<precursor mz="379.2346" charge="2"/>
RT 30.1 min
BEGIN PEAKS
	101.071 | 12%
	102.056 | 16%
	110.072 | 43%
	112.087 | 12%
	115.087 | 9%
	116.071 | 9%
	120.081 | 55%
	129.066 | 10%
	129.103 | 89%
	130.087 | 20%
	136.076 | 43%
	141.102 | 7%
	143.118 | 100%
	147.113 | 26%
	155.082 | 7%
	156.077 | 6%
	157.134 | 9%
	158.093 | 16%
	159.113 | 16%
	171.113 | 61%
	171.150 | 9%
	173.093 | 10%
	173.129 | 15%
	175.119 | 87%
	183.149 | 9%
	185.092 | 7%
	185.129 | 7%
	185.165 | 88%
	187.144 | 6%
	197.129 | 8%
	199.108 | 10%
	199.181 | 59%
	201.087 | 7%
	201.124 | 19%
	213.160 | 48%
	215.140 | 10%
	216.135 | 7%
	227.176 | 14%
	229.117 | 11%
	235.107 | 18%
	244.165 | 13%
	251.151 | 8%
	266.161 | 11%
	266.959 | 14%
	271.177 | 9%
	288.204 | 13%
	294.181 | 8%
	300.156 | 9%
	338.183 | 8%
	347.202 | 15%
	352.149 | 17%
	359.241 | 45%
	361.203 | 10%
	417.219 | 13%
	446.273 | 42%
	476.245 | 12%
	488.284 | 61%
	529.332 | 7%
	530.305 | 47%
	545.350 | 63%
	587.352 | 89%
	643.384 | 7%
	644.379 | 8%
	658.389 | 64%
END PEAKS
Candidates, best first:
1. VAVEAIR [0.70]
2. VAVEIAR [0.30]
Neutral mass: 756.455 Da
Explained peaks, assuming the first: [(102.056, "imm E"), (112.087, "imm R-NH3"), (143.118, "a2"), (158.093, "y1-NH3"), (171.113, "b2"), (175.119, "y1"), (271.177, "y2-NH3"), (288.204, "y2"), (294.181, "y5²⁺"), (300.156, "int(AVE)"), (359.241, "y3"), (488.284, "y4"), (587.352, "y5"), (658.389, "y6")]

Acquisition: Proteolysis: trypsin. The fragmentation method was HCD, and the measurements were made on Q Exactive.